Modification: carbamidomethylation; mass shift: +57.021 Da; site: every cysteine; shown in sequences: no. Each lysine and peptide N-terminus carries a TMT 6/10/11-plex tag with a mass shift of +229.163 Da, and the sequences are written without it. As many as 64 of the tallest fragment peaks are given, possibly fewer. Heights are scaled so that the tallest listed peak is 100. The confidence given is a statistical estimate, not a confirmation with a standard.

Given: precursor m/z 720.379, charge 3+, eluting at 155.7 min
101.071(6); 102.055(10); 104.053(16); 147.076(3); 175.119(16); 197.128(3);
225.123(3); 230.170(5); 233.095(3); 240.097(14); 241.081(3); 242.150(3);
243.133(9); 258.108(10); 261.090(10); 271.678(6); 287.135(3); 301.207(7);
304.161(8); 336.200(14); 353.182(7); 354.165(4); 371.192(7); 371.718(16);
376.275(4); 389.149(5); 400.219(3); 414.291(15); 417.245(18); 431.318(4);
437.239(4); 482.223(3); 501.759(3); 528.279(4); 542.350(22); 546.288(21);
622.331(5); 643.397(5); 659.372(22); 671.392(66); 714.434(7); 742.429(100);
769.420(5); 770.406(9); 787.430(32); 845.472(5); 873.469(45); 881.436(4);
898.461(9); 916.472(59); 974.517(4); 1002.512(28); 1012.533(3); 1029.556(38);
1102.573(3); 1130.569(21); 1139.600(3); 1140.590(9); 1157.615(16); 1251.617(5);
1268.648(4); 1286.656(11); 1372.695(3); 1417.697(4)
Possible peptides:
1. ALQEAMEQLEQLELER - high
Mods: only the fixed ones | Molecular formula: C89[13C]4H156N23[15N]O32S | Calculated mass: 2158.1143 Da | Share of listed intensity explained: 90% | Cleavages seen: 15 of 15 | Species: Felis catus | Residues whose order the peaks leave open: none
Annotation: 742.429 b5; 671.392 b4; 916.472 y7; 873.469 b6; 1029.556 y8; 787.430 y6; 1002.512 b7; 659.372 y5; 542.350 b3; 546.288 y4; 1130.569 b8; 417.245 y3; 104.053 M immonium; 175.119 y1; 1157.615 y9; 414.291 b2; 240.097 internal-QE-H2O; 1286.656 y10; 102.055 E immonium; 258.108 internal-QE; 261.090 internal-ME; 1140.590 y9-NH3; 898.461 y7-H2O; 243.133 internal-LE; 770.406 y6-NH3; 304.161 y2; 371.192 internal-LQE; 301.207 b1; 714.434 a5; 353.182 internal-LQE-H2O; 101.071 Q immonium; 643.397 a4; 769.420 y6-H2O; 845.472 a6; 389.149 internal-MEQ; 230.170 intact tag; 1268.648 y10-H2O; 974.517 a7; 1417.697 y11; 528.279 y4-H2O; 242.150 internal-LQ; 1139.600 y9-H2O; 1102.573 a8; 400.219 y3-NH3; 225.123 internal-LE-H2O; 1372.695 b10; 287.135 y2-NH3; 233.095 internal-ME-CO; 1012.533 y8-NH3

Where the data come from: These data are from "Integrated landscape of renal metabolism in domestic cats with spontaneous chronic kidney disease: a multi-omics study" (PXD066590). Sample from Felis catus. Proteins were digested with trypsin. Instrument of acquisition: Orbitrap Fusion Lumos.